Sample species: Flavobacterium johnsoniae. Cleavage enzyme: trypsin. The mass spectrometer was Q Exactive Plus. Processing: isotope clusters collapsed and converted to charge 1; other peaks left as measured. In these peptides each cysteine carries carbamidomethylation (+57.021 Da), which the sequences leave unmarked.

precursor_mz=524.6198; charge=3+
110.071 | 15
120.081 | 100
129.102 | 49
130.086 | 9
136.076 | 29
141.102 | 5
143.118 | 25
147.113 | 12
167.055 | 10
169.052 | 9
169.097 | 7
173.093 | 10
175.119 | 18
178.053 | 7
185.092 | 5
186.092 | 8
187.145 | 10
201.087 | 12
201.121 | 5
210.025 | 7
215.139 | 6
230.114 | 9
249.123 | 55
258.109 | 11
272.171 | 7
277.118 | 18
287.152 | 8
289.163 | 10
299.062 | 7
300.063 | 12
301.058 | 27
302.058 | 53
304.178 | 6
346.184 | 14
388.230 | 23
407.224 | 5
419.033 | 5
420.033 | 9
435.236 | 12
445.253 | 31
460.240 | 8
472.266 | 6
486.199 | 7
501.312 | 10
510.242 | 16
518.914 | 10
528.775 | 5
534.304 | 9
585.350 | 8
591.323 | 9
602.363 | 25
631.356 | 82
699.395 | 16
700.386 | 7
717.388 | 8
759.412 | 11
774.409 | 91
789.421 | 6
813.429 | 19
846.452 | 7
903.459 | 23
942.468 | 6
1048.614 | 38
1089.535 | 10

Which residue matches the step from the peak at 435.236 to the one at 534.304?
That is a gap of 99.068, so it matches valine (V) (residue mass 99.068).

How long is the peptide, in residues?
Number of residues: 13.

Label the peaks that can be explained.
175.119 [y1 +R], 272.171 [y2 +P], 435.236 [y3 +Y], 534.304 [y4 +V], 631.356 [y5 +P], 759.412 [y6 +Q], 304.178 [b2 +FR], 201.121 [b3^2 +P], 472.266 [b4 +A], 585.350 [b5 +L], 699.395 [b6 +N], 813.429 [b7 +N], 407.224 [b7^2], 287.152 [b2-NH3], 120.081 [F immonium], 136.076 [Y immonium]

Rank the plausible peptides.
FRPALNNQPVYPR [99%]

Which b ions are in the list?
b2, b3, b4, b5, b6 and b7.

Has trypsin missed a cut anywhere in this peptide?
Zero missed sites.

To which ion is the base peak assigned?
m/z 120.081 is F immonium: the immonium ion of phenylalanine.

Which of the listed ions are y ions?
y1, y2, y3, y4, y5 and y6.